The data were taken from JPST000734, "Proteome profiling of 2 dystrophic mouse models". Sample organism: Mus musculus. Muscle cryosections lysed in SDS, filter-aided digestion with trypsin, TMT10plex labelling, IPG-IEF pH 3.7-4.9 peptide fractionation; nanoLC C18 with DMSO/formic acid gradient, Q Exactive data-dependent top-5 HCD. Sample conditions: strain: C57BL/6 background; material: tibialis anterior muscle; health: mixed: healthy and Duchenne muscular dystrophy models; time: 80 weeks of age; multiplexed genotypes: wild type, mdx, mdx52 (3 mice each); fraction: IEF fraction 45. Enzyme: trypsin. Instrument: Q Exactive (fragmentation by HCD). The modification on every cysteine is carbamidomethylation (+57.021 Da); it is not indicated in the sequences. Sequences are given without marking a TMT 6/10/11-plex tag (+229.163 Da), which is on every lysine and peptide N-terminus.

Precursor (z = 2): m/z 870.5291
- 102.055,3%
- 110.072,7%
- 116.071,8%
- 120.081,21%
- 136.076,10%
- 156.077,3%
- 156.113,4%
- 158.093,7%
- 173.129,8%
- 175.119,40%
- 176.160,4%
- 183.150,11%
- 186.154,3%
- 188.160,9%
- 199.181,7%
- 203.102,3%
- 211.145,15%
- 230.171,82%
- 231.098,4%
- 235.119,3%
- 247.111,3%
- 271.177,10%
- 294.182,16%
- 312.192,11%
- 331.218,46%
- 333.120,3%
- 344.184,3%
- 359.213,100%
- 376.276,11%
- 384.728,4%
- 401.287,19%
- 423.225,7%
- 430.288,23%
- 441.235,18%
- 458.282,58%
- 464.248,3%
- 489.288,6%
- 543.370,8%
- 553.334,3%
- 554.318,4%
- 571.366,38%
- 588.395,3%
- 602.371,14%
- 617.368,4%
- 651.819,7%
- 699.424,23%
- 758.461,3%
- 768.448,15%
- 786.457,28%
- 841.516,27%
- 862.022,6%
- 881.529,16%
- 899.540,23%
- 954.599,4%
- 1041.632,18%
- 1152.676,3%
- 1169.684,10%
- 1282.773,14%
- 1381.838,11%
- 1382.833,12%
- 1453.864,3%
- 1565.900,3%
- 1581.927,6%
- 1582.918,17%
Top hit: EVLQSLPLTEIIR, 99%
Chemical formula: C76[13C]4H139N18[15N]O23
Calculated mass: 1739.0396 Da
Mass error: +2.3 ppm
Bond coverage: 8 of 12
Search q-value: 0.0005
Order not fixed by the main ion series: P7-E10
Peaks accounted for: 359.213 = b1, 230.171 = tag ion, 458.282 = b2, 331.218 = a1, 175.119 = y1, 571.366 = b3, 786.457 = b5, 841.516 = y7, 699.424 = b4, 430.288 = a2, 899.540 = b6, 401.287 = y3, 1041.632 = y9, 441.235 = internal PLTE, 881.529 = b6-H2O, 294.182 = internal PLT-H2O, 211.145 = internal LP, 768.448 = b5-H2O, 1282.773 = y11, 1382.833 = y12 13C, 183.150 = internal LP-CO, 1381.838 = y12, 312.192 = internal PLT, 271.177 = y2-NH3, 1169.684 = y10, 543.370 = a3, 158.093 = y1-NH3, 862.022 = precursor-NH3²⁺, 954.599 = y8, 554.318 = internal PLTEI, 231.098 = internal TE, 758.461 = a5, 203.102 = internal TE-CO, 102.055 = imm. E, 344.184 = internal LTE